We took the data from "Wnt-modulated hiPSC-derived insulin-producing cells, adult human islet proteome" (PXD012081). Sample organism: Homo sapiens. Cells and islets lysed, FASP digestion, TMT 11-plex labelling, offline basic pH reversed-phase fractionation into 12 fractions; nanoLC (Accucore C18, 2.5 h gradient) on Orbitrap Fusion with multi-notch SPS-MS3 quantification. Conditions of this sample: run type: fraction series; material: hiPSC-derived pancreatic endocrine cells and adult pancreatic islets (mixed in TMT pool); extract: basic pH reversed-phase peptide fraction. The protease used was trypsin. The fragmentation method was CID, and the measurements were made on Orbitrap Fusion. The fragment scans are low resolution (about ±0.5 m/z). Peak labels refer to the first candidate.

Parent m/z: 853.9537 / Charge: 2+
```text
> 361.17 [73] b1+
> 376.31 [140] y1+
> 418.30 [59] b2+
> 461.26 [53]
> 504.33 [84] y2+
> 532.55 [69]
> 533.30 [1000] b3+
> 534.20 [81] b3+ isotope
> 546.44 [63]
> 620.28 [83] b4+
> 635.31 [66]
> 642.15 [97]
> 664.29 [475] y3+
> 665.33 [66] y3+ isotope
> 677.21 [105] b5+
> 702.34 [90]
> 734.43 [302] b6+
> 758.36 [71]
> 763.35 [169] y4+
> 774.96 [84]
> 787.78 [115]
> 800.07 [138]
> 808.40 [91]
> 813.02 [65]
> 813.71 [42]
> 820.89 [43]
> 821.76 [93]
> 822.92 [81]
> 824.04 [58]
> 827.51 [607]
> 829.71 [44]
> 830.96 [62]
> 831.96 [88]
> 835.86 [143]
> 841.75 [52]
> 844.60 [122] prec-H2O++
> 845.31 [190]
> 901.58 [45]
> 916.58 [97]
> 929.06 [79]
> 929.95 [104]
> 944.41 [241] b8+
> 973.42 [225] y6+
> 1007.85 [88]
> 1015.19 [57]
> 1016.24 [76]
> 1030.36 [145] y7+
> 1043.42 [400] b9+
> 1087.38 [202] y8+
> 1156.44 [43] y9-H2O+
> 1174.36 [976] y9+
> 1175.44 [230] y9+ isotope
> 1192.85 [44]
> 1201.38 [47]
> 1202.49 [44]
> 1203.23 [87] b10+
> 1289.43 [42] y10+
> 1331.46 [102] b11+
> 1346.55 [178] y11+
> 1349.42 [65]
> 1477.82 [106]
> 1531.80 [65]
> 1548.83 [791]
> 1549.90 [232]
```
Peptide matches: {"[TMT6plex]-MGDSGGPLVC[Carbamidomethyl]QK[TMT6plex]": 0.99}
Chemical formula: C66[13C]8H125N17[15N]2O22S2
Calculated monoisotopic mass: 1705.8897 Da
Bonds covered: 10 of 11
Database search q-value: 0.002
Precursor neutral mass: 1705.893 Da
Stretches of unproven order: P7-L8